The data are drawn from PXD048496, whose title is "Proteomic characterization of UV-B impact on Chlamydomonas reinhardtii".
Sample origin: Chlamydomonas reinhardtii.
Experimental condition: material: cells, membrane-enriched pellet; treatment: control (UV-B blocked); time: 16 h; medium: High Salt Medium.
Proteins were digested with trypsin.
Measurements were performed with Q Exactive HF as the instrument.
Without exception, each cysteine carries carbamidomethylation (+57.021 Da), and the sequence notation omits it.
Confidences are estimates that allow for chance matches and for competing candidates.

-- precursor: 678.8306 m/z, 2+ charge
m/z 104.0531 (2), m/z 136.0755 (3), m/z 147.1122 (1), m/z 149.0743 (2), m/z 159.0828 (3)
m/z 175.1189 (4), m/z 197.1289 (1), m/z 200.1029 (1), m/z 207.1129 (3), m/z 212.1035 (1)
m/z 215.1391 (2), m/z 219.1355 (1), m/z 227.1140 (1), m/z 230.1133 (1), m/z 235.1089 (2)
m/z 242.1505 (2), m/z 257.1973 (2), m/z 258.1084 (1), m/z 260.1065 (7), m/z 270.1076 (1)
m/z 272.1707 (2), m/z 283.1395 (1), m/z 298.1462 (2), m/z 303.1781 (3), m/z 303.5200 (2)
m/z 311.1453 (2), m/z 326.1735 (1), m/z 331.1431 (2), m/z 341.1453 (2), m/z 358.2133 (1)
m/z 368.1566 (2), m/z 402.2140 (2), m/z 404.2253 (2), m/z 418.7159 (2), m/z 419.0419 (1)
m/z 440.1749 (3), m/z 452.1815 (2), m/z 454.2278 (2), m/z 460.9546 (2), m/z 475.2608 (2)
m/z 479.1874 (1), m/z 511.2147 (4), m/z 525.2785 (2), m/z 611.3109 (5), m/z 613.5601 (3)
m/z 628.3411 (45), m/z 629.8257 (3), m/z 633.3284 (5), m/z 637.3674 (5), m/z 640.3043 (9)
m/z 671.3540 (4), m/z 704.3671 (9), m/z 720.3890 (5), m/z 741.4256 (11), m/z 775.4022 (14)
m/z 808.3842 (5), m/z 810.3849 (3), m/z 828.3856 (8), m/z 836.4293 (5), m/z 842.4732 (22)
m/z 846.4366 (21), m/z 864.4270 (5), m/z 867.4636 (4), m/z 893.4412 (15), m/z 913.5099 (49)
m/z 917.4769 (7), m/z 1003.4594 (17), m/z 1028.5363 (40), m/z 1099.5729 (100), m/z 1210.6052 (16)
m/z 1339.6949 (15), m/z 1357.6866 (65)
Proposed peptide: [Gln->pyro-Glu]-QAEQAAAASAAAASR
Confidence: probable
Alternative assignments: none
PTMs: cyclisation to pyroglutamate on the N-terminus; Formula: C54H89N19O22; Calculated monoisotopic mass: 1355.6430 Da; Cleavages seen: 8 of 14; Precursor neutral mass: 1355.647 Da
Fragment assignments:
175.1189: y1+
404.2253: y4+
440.1749: b4+
475.2608: y5+
511.2147: b5+
633.3284: y7+
704.3671: y8+
775.4022: y9+
846.4366: y10+
917.4769: y11+